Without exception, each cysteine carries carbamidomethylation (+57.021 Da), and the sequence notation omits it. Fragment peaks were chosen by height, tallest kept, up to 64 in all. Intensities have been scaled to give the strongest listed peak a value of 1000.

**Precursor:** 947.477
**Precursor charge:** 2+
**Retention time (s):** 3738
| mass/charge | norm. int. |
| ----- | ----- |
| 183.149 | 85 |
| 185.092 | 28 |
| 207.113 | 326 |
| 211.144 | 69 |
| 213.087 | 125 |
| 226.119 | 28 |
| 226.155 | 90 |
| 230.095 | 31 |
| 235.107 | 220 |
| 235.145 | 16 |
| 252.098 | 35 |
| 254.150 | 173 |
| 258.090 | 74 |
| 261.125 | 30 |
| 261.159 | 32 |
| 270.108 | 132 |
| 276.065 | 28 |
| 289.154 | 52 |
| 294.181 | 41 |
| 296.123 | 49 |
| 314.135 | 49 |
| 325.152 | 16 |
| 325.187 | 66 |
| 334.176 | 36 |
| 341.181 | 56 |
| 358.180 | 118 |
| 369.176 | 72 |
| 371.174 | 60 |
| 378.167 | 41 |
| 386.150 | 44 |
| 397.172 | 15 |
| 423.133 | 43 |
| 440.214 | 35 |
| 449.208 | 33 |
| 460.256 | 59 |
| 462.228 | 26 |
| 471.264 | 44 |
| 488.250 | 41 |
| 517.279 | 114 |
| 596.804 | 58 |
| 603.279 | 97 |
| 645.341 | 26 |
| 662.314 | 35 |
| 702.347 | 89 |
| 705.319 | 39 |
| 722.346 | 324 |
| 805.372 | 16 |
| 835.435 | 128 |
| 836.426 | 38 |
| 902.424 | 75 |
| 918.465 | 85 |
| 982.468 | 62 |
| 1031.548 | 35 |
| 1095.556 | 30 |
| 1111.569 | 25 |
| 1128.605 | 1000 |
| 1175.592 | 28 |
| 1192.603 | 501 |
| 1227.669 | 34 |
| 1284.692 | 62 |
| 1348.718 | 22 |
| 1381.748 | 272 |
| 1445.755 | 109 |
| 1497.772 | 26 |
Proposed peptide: AYVDPGVPLM[Oxidation]LPYSAER (very strong)
PTMs: oxidation on M10 | Theoretical neutral mass: 1892.9342 Da | Explained intensity: 72% | Backbone bonds with an ion: 11 of 16 | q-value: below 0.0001 | Protein: Uncharacterized protein (LMXM_25_0715, E9AXE9) | Position in protein: 158-174 | Organism: Leishmania mexicana | Measured neutral mass: 1892.939 Da | Order not fixed by the main ion series: A1-Y2, P12-Y13, S14-R17
Ion assignments: a2 (207.113), b2 (235.107), internal-PGV (254.150), internal-DPG (270.108), b3 (334.176), internal-PLM[Oxidation] (358.180), internal-VDPG (369.176), internal-YVD (378.167), b4 (449.208), y4 (462.228), internal-PLM[Oxidation]L (471.264), y10^2+ (596.804), b6 (603.279), b7 (702.347), y6-NH3 (705.319), y6 (722.346), y7 (835.435), y8-CH4SO (918.465), y8 (982.468), y9-CH4SO (1031.548), y9 (1095.556), y10-CH4SO (1128.605), y10-NH3 (1175.592), y10 (1192.603), y11-CH4SO (1227.669), y12-CH4SO (1284.692), y12 (1348.718), y13-CH4SO (1381.748), y13 (1445.755)

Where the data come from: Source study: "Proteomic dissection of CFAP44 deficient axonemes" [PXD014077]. In terms of species, the sample is from Leishmania mexicana MHOM/GT/2001/U1103. The sample: strain: MHOM/GT/2001/U1103 Cas9 T7; material: flagellar skeletons (axonemes) of promastigotes; genotype: parental (Cas9 T7); extract: detergent- and salt-insoluble flagellar skeleton fraction. The proteins were cleaved with trypsin. The measurements used Q Exactive as the mass spectrometer and HCD for fragmentation.